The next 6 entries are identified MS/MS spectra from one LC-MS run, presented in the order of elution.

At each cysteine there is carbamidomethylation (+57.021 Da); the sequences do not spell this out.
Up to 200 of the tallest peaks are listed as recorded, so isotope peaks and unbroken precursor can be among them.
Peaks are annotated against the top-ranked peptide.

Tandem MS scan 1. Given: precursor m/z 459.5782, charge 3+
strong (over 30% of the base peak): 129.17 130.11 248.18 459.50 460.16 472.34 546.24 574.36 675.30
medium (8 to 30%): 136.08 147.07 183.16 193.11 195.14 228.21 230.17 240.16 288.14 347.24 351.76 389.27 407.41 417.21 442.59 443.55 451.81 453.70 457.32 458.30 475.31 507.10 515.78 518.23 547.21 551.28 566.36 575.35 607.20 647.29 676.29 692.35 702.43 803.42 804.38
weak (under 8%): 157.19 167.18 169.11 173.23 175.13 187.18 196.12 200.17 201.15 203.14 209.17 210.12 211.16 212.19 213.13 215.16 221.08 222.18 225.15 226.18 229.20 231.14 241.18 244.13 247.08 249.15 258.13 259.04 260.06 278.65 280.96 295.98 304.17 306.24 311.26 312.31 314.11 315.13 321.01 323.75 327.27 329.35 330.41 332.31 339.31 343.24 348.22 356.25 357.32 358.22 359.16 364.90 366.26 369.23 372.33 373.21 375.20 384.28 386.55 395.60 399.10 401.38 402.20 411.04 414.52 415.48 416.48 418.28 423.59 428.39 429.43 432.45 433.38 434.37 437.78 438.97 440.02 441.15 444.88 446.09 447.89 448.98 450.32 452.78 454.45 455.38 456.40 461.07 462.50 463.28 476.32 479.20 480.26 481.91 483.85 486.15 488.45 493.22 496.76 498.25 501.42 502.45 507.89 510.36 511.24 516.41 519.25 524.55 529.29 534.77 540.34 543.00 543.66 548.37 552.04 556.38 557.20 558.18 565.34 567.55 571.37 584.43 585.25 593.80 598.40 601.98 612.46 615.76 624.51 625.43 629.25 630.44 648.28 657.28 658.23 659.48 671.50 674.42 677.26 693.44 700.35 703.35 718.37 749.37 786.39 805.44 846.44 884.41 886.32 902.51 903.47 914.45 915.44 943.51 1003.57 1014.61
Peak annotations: 147.07 y1 +K | 248.18 y2 +T | 347.24 y3 +V | 475.31 y4 +Q | 574.36 y5 +V | 702.43 y6 +K | 351.76 y6++ | 288.14 b2 +RM | 417.21 b3 +E | 546.24 b4 +E | 675.30 b5 +E | 803.42 b6 +K | 902.51 b7 +V | 451.81 b7++ | 515.78 b8++ +Q | 565.34 b9++ +V | 230.17 y2-H2O | 457.32 y4-H2O | 129.17 a1 | 389.27 a3 | 518.23 a4 | 453.70 prec-H2O+++ | 418.28 b3 isotope | 476.32 y4 isotope | 547.21 b4 isotope | 575.35 y5 isotope | 676.29 b5 isotope | 703.35 y6 isotope | 804.38 b6 isotope
Rank 1: RMEEEKVQVTK
Confidence: 0.99
Matched intensity: 36%
Observed mass: 1375.713 Da

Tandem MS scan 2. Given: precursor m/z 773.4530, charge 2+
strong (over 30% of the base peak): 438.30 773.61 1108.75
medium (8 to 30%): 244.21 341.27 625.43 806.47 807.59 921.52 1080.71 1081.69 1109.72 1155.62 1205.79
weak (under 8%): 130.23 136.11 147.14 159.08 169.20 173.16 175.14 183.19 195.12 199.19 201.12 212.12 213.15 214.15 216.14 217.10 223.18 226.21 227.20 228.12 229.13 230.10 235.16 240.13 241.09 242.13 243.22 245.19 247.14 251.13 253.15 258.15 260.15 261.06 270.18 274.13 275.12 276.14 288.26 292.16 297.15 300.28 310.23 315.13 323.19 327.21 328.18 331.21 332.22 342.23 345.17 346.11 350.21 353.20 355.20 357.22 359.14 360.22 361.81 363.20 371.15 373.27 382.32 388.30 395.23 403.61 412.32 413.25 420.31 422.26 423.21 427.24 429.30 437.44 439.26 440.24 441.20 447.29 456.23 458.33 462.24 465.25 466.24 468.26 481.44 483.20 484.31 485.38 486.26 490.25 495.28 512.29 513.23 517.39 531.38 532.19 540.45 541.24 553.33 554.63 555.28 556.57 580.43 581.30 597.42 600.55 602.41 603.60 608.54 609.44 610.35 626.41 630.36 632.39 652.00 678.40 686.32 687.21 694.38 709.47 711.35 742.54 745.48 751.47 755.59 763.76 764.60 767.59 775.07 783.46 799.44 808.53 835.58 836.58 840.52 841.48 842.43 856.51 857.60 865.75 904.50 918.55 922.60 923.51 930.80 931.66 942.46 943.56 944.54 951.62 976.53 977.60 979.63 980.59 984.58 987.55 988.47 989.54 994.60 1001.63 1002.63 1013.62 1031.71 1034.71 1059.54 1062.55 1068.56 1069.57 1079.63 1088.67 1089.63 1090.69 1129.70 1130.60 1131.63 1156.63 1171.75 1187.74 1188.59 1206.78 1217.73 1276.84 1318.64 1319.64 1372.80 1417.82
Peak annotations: 147.14 y1 +K | 244.21 y2 +P | 341.27 y3 +P | 438.30 y4 +P | 711.35 y7 +SGE | 921.52 y9 +PI | 1034.71 y10 +I | 1276.84 y12 +LE | 270.18 b2 +LR | 512.29 b4 +LE | 625.43 b5 +I | 835.58 b7 +PI | 922.60 b8 +S | 979.63 b9 +G | 1108.75 b10 +E | 1205.79 b11 +P | 226.21 y2-H2O | 323.19 y3-H2O | 420.31 y4-H2O | 806.47 y8-H2O | 253.15 b2-NH3 | 495.28 b4-NH3 | 1090.69 b10-H2O | 1187.74 b11-H2O | 484.31 a4 | 597.42 a5 | 1080.71 a10 | 764.60 prec-H2O++ | 439.26 y4 isotope | 626.41 b5 isotope | 807.59 y8-H2O isotope | 836.58 b7 isotope | 923.51 b8 isotope | 980.59 b9 isotope | 1109.72 b10 isotope | 1188.59 b11-H2O isotope | 1206.78 b11 isotope
Rank 1: LRLEIPISGEPPPK
Confidence: 0.99
Matched intensity: 43%
Observed mass: 1544.891 Da

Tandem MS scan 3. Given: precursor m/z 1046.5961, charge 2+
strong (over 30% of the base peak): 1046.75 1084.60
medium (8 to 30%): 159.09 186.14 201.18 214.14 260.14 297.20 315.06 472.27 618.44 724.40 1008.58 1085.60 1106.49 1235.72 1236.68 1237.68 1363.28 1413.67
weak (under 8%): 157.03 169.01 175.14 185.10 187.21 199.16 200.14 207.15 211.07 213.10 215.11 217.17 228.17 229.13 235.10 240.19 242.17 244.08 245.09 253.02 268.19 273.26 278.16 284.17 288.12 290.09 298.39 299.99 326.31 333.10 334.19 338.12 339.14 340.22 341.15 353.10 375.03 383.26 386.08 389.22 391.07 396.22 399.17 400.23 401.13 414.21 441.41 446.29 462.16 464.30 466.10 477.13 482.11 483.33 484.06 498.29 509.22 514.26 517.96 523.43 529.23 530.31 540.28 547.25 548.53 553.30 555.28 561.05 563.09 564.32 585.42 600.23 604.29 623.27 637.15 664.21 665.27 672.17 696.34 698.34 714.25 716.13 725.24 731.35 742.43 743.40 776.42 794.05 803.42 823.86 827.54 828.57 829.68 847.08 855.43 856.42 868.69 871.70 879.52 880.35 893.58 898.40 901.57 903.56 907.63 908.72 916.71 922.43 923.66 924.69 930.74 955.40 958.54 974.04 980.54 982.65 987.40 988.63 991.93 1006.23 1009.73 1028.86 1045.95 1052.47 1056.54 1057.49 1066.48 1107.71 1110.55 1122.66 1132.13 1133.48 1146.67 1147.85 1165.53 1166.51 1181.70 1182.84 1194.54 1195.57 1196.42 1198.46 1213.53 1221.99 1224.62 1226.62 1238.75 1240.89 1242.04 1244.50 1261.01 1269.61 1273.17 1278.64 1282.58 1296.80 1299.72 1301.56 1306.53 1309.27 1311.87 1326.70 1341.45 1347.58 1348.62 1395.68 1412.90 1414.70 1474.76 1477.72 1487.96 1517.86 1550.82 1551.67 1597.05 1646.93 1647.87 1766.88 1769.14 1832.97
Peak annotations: 260.14 y2 +LK | 446.29 y3 +W | 547.25 y4 +T | 618.44 y5 +A | 1008.58 y9 | 383.26 b3 +LRL | 498.29 b4 +D | 1084.60 b10 | 1181.70 b11 +P | 1474.76 b14 +PPV | 1646.93 b16 +AT | 1832.97 b17 +W | 159.09 imm(W) | 1009.73 y9 isotope | 1085.60 b10 isotope | 1182.84 b11 isotope | 1647.87 b16 isotope
Rank 1: LRLDVSITGEPPPVATWLK
Confidence: 0.90
Matched intensity: 14%
Observed mass: 2091.178 Da

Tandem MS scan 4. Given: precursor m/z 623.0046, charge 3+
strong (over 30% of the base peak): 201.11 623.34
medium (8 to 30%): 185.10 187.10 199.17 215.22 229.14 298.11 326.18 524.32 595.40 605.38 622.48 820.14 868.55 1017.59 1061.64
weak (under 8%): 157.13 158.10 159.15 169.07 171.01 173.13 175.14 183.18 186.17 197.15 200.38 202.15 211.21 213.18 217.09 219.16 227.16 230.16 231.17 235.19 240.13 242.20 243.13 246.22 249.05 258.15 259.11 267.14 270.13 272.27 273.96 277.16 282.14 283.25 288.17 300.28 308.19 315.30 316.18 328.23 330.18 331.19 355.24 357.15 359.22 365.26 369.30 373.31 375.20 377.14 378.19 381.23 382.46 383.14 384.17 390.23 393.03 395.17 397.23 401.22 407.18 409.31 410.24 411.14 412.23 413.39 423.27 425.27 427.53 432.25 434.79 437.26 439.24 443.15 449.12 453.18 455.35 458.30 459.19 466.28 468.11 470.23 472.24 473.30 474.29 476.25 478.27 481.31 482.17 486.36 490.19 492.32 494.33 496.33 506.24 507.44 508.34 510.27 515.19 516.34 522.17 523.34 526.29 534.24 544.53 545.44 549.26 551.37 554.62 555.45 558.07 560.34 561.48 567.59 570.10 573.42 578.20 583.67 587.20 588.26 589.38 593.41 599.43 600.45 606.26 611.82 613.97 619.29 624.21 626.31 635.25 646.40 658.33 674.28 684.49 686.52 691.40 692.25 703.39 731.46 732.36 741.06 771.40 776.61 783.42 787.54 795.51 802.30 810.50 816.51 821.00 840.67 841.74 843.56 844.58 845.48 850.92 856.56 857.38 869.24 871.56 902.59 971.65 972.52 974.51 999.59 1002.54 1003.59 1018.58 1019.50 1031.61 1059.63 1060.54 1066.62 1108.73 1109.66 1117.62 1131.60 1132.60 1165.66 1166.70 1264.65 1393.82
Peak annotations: 246.22 y2 +VK | 375.20 y3 +E | 474.29 y4 +V | 573.42 y5 +V | 686.52 y6 +L | 856.56 y8 +GI | 971.65 y9 +D | 1108.73 y10 +H | 635.25 y11++ +C | 691.40 y12++ +L | 776.61 y14++ +AV | 820.14 y15++ +S | 229.14 b2 +DL | 316.18 b3 +S | 599.43 b6 +AVL | 298.11 b3-H2O | 201.11 a2 | 288.17 a3 | 972.52 y9 isotope | 1109.66 y10 isotope
Rank 1: DLSAVLCHDGILVVEVK
Confidence: 0.99
Matched intensity: 19%
Observed mass: 1865.992 Da

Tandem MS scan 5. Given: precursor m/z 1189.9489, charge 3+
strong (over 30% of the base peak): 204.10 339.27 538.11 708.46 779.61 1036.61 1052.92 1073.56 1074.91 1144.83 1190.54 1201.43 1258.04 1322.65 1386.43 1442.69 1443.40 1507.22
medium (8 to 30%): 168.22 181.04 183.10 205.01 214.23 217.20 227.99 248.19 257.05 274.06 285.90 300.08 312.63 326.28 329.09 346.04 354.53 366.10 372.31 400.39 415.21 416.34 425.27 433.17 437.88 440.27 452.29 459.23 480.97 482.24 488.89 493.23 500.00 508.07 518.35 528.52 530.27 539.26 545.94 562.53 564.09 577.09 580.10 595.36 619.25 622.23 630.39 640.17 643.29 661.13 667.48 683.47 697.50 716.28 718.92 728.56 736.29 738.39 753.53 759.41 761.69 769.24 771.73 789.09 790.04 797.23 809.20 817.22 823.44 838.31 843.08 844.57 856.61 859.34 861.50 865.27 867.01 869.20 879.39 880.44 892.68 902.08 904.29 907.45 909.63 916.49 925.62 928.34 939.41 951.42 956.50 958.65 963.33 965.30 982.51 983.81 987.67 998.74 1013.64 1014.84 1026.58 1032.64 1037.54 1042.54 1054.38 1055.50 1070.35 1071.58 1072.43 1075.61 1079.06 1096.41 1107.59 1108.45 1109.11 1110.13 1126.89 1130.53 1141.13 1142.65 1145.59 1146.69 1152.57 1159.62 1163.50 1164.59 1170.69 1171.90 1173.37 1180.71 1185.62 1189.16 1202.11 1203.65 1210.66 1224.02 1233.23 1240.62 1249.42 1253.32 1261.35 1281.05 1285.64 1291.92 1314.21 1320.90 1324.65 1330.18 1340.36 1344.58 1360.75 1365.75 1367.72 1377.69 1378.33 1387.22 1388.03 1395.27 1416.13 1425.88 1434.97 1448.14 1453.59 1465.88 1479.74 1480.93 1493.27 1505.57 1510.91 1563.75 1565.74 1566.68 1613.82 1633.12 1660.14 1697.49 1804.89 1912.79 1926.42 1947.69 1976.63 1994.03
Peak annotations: 248.19 y2 +TK | 1073.56 y9 | 902.08 y16++ | 1052.92 y19++ +ETA | 1109.11 y20++ +L | 1144.83 y21++ +A | 1201.43 y22++ +L | 1258.04 y23++ +L | 1322.65 y24++ +E | 1386.43 y25++ +Q | 1442.69 y26++ +L | 1507.22 y27++ +Q | 1074.91 y29+++ +PI | 346.04 b3 +EDT | 1054.38 b9 | 538.11 b5-H2O | 907.45 b8-H2O | 1036.61 b9-H2O or y28-H2O+++ | 1055.50 b9 isotope
Rank 1: EDTPIQLQELLALETALGGQCVDRQEVAEITK
Confidence: 0.90
Matched intensity: 21%
Observed mass: 3566.825 Da

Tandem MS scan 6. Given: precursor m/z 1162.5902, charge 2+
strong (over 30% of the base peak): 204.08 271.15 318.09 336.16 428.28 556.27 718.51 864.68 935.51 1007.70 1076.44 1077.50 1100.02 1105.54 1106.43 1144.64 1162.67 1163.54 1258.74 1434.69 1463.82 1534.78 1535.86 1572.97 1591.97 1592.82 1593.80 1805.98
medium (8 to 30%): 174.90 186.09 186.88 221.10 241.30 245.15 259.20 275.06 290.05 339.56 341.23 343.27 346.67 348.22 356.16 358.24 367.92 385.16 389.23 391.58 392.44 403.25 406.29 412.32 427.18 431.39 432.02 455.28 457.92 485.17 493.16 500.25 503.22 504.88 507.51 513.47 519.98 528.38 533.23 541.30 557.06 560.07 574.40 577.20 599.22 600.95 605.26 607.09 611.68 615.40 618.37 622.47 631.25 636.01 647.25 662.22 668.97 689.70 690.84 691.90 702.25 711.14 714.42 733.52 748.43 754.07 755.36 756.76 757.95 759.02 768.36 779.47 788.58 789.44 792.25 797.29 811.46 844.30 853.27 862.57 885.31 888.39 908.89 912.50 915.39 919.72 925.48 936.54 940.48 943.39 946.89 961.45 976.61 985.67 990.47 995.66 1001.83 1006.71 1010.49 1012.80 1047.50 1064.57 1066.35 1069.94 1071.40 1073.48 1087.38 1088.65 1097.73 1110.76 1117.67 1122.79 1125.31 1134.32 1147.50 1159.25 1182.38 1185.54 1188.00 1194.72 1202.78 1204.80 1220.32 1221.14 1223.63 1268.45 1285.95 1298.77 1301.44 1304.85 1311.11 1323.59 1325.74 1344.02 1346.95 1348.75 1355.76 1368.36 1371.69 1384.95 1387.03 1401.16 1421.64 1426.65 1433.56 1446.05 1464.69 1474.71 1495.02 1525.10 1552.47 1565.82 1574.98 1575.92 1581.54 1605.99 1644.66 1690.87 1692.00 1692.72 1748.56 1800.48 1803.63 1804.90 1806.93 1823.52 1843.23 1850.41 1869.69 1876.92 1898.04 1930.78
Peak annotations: 533.23 y4 | 788.58 y7 +ALA | 935.51 y8 +F | 1006.71 y9 +A | 1348.75 y12 +ENV | 1463.82 y13 +D | 1534.78 y14 +A | 1591.97 y15 +G | 1690.87 y16 +V | 1804.90 y17 +N | 336.16 b3 +TFS | 733.52 b7 | 976.61 b10 +GAD | 318.09 b3-H2O | 1371.69 b14-H2O | 221.10 a2 | 1105.54 b11 or y10 | 936.54 y8 isotope | 1464.69 y13 isotope | 1535.86 y14 isotope | 1592.82 y15 isotope
Rank 1: TFSLANVGADENVAFALANMLR
Confidence: 0.99
Matched intensity: 15%
Observed mass: 2323.166 Da

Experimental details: The sample was obtained from Homo sapiens. Sample conditions: material: skeletal muscle biopsy; clinical group: healthy (no neuromuscular disorder); extract: whole tissue protein lysate, tryptic digest. Enzyme used for proteolysis: trypsin. Measured on Orbitrap Fusion Lumos (HCD). Fragments were measured at unit resolution, so match them within 0.5 m/z.